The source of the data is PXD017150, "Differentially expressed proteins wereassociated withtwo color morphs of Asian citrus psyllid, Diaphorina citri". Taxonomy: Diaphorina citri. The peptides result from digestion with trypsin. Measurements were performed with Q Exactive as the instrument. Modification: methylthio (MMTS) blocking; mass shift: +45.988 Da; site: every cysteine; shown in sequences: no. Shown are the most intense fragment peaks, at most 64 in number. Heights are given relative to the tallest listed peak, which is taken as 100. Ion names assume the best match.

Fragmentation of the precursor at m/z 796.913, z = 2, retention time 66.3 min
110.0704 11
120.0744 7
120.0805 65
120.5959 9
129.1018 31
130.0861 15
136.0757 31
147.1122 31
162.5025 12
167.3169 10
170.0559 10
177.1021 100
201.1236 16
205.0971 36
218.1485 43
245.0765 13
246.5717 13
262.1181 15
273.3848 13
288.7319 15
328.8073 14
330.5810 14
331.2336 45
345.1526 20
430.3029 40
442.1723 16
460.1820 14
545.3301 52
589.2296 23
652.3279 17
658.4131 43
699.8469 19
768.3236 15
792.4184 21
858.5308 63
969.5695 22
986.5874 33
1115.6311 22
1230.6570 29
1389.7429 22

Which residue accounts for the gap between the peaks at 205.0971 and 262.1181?
The step is 57.0210; glycine (G) has residue mass 57.0215 and matches it.

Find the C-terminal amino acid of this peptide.
The residue is lysine (K).

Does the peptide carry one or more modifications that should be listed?
Negative.

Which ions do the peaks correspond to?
{"y1 +K": 147.1122, "y2 +A": 218.1485, "y3 +L": 331.2336, "y4 +V": 430.3029, "y5 +D": 545.3301, "y6 +I": 658.4131, "y8 +SI": 858.5308, "y9 +Q": 986.5874, "y10 +E": 1115.6311, "y11 +D": 1230.6570, "b2 +GF": 205.0971, "b3 +G": 262.1181, "y1-H2O": 129.1018, "y1-NH3": 130.0861, "y2-NH3": 201.1236, "y9-NH3": 969.5695, "b4-H2O": 345.1526, "b5-H2O": 460.1820, "b6-H2O": 589.2296, "a2": 177.1021, "int(DE)": 245.0765, "imm(F)": 120.0805}

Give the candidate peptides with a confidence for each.
GFGTDEQSIIDVLAK [secure, 99%]